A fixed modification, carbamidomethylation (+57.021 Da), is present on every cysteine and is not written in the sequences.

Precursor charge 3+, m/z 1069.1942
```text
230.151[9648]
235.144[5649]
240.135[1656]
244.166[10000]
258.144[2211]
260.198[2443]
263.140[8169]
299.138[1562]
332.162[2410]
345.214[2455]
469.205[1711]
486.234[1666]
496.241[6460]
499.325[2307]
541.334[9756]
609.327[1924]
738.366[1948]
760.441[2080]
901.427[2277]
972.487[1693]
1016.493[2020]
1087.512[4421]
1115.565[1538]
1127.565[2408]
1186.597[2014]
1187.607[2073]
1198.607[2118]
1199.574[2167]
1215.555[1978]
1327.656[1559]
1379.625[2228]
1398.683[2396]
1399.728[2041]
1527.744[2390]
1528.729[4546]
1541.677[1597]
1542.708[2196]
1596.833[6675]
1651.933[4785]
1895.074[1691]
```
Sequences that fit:
1. VVTKADGSEDVAIM(+15.99)M(+15.99)VEAEATEHSWNLIK (confidence 0.90)
Mass error: +9.0 ppm | Share of listed intensity explained: 25% | Backbone bonds with an ion: 9 of 28 | Observed mass: 3204.561 Da | Stretches of unproven order: V1-A5, D6-V16, T21-H23, S24-W25, N26-L27, I28-K29
Annotation:
* 260.198 = y2
* 244.166 = y4^2
* 760.441 = y6
* 1127.565 = y9
* 1198.607 = y10
* 1327.656 = y11
* 1398.683 = y12
* 1527.744 = y13
* 499.325 = b5
* 1215.555 = y21-18^2
* 332.162 = AIM(+15.99) internal
Looks chimeric with: KGDNAPM(+15.99)AVIELVLEPVTPK, charge 2, m/z 1069.09; its peaks: y3 345.214, b5 486.234, y5 541.334, b15 1596.833, y15 1651.933

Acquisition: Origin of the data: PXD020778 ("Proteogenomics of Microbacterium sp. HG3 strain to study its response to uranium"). The specimen is from Microbacterium sp. Sample details: strain: HG3. The peptides result from digestion with trypsin. MS instrument: Q Exactive HF.